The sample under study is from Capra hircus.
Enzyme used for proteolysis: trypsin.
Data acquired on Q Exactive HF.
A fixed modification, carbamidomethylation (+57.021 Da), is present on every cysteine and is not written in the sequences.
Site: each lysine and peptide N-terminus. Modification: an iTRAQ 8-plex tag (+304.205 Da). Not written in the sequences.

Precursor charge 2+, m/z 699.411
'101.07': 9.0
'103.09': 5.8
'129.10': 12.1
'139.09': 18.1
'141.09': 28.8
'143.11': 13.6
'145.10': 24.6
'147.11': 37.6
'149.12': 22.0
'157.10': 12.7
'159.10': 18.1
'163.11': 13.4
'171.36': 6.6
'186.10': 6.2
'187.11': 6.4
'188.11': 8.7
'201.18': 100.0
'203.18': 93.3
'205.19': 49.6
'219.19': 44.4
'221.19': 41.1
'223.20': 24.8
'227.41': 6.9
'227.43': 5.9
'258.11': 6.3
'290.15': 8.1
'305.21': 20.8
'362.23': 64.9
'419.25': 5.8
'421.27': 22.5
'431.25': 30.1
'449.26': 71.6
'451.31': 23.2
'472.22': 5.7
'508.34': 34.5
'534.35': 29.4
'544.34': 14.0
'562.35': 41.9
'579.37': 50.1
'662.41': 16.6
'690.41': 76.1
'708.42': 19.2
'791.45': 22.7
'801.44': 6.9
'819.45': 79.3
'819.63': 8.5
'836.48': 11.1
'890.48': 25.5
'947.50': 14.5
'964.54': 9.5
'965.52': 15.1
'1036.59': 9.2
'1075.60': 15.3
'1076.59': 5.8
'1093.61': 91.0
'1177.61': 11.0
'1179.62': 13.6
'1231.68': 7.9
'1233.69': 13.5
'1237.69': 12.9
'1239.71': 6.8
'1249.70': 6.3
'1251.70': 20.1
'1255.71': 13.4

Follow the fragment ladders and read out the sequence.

Precursor record: m/z 699.411 | charge 2+ | neutral mass 1396.807 Da.

Start at 19.018 (water plus a proton) and follow the y series from the C-terminus:
y1 451.31: +432.29 = K(+304.21)
y2 508.34: +57.03 = G
y3 579.37: +71.03 = A
y4 708.42: +129.05 = E
y5 836.48: +128.06 = Q
y7 1036.59: +200.11 = perhaps L/I + S, or T + V (order unknown)
Step from the last y ion to MH+: 361.22 = G with the terminal +304.21

The b ladder begins at 1.007 (a proton) and is read from the N-terminus:
b1 362.23: +361.22 = G with the terminal +304.21
b2 449.26: +87.03 = S
b3 562.35: +113.09 = L/I
b4 690.41: +128.06 = Q
b5 819.45: +129.04 = E
b6 890.48: +71.03 = A
b7 947.50: +57.02 = G
From the last b ion to the whole peptide (MH+ - H2O): 432.30 = K(+304.21)

So the match is GSLQEAGK, and its mass works out to 1396.814 Da. The masses do not tell L from I, so that choice is not read from the ladders.

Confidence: 99%
Peak assignments: [(819.45, "b(5)"), (690.41, "b(4)"), (449.26, "b(2)"), (362.23, "b(1)"), (579.37, "y(3)"), (562.35, "b(3)"), (508.34, "y(2)"), (431.25, "b(2)-H2O"), (534.35, "a(3)"), (890.48, "b(6)"), (451.31, "y(1)"), (791.45, "a(5)"), (421.27, "a(2)"), (708.42, "y(4)"), (662.41, "a(4)"), (947.50, "b(7)"), (544.34, "b(3)-H2O"), (836.48, "y(5)"), (1036.59, "y(7)"), (101.07, "Imm-Q"), (801.44, "b(5)-H2O"), (258.11, "int. EAG")]